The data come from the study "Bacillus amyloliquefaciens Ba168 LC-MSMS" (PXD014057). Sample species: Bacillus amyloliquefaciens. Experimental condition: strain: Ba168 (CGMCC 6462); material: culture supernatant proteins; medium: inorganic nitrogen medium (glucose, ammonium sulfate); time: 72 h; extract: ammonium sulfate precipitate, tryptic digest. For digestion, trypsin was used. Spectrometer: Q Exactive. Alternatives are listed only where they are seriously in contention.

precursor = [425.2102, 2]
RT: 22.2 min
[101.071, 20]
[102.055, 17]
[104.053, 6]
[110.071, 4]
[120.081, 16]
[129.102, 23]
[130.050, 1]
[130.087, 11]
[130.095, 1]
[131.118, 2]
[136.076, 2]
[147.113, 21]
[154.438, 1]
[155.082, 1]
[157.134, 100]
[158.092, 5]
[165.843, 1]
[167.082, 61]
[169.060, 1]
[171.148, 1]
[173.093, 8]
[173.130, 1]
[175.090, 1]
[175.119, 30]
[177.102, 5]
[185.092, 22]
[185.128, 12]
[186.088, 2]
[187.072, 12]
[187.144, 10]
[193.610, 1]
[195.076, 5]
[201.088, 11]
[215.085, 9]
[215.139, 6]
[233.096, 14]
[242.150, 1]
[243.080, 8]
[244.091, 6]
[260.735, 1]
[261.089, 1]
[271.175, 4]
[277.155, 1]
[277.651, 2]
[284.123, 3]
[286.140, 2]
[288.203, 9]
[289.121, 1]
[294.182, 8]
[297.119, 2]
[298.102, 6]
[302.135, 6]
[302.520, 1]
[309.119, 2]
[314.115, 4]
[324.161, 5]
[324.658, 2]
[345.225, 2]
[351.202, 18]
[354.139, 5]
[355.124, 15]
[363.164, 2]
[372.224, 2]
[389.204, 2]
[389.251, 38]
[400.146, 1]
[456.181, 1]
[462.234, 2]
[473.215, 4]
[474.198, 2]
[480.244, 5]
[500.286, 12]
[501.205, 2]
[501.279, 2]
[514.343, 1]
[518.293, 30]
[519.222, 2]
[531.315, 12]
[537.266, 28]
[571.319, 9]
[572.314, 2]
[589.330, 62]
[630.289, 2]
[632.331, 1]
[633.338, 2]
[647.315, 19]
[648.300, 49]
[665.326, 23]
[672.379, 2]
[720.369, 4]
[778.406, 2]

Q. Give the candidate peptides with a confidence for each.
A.
  EMAETLR | confident

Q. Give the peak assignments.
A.
- y(1) +R, 175.12
- y(2) +L, 288.20
- y(3) +T, 389.25
- y(4) +E, 518.29
- y(5) +A, 589.33
- y(6) +M, 720.37
- b(2) +EM, 261.09
- y(1)-17, 158.09
- y(2)-17, 271.18
- y(3)-17, 372.22
- y(4)-18, 500.29
- y(5)-18, 571.32
- b(2)-18, 243.08
- b(3)-18, 314.12
- a(1), 102.06
- a(2), 233.10
- AET-18 internal, 284.12
- AET internal, 302.14
- Imm-M, 104.05

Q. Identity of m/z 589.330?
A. m/z: 589.330 | Ion: y(5) | Description: the last 5 residues (AETLR), charge 1+

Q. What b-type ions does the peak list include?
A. b2.